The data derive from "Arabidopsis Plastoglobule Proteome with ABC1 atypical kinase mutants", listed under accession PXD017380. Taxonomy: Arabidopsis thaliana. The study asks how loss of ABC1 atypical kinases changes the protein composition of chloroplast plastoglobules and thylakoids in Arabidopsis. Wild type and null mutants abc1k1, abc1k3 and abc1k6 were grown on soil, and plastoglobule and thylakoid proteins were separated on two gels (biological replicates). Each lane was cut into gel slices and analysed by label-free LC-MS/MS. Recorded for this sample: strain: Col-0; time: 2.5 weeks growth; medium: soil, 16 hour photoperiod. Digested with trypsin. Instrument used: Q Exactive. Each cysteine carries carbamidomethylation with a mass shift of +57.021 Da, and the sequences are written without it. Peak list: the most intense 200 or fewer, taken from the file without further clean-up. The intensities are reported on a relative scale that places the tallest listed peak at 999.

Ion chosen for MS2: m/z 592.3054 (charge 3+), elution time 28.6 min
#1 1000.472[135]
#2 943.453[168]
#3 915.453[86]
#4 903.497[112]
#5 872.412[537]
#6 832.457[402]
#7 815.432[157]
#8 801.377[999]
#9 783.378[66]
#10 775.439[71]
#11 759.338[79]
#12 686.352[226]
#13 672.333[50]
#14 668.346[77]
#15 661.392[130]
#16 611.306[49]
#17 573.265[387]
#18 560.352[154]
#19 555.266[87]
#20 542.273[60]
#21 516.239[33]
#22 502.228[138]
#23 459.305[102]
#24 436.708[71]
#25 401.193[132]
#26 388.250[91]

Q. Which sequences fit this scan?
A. ERTDALDAAGNTTAAIGK (very strong, 99%)

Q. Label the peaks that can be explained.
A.
388.250: y4
560.352: y6
661.392: y7
775.439: y8
832.457: y9
903.497: y10
502.228: b4
573.265: b5
686.352: b6
801.377: b7
401.193: b7²⁺
872.412: b8
436.708: b8²⁺
943.453: b9
1000.472: b10
815.432: y9-NH3
668.346: b6-H2O
783.378: b7-H2O
915.453: a9